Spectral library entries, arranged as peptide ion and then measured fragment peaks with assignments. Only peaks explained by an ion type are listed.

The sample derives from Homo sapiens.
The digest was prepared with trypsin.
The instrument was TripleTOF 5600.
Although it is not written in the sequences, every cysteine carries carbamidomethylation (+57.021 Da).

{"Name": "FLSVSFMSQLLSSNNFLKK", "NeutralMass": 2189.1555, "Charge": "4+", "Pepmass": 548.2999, "mass_to_charge": [425.7428,516.2884,535.3611,582.3505,689.8856,755.4053,794.3877,828.9554,863.4546,899.4443,920.4940,937.5047,1050.5873], "height": [21,19,19,21,64,32,39,19,19,21,23,100,32], "annotation": ["y7(2+)","b5-H2O","y4","y10(2+)","y12(2+)","y13(2+)","b7-H2O","y14(2+)","y15-H2O(2+)","b8","y8-NH3","y8","y9"]}
Confidence: 99%

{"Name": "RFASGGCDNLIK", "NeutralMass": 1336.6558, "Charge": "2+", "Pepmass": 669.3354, "mass_to_charge": [86.0968,260.1952,287.1549,483.1974,487.3205,539.7442,576.2893,719.2842,736.3273,851.3419,948.3703,965.3861,1034.4777,1078.4824,1163.5420,1191.5481], "height": [8,15,9,8,13,19,21,8,31,100,21,42,12,63,24,11], "annotation": ["imm. L/I","y2","b2-NH3","b9(2+)","y4","b10(2+)","b6","b7-NH3","b7","b8","b9-NH3","b9","y10","b10","y11-H2O","b11"]}
Confidence: 99%